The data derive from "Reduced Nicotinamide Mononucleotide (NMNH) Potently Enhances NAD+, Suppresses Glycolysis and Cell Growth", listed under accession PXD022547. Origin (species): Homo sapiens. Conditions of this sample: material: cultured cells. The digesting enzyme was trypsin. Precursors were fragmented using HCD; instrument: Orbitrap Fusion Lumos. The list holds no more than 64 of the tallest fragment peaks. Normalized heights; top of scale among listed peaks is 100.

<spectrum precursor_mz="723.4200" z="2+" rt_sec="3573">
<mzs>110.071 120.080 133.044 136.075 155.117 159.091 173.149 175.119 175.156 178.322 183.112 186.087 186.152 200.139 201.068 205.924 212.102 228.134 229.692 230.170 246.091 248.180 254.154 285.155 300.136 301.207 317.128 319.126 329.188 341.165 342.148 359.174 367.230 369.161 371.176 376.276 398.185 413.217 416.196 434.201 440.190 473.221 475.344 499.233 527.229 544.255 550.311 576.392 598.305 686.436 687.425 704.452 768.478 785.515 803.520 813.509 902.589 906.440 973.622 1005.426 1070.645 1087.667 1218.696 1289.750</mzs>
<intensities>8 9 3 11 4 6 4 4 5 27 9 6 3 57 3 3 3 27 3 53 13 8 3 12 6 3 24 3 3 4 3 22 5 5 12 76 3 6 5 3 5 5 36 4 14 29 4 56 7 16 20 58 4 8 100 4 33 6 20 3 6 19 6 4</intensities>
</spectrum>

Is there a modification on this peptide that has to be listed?
Yes. The peptide carries the following: a TMT 6/10/11-plex tag on K11.

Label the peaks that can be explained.
376.276 y1, 475.344 y2, 576.392 y3, 704.452 y4, 803.520 y5, 902.589 y6, 973.622 y7, 1087.667 y8, 228.134 b2, 359.174 b3, 473.221 b4, 544.255 b5, 686.436 y4-H2O, 687.425 y4-NH3, 785.515 y5-H2O, 1070.645 y8-NH3, 341.165 b3-H2O, 342.148 b3-NH3, 527.229 b5-NH3, 200.139 a2, 186.087 internal NA, 246.091 internal MN, 285.155 internal NAV, 317.128 internal MNA, 416.196 internal MNAV, 230.170 intact tag

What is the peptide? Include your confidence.
NLMNAVVQTVK[TMT6plex] [very high]

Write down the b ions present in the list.
b2, b3, b4 and b5.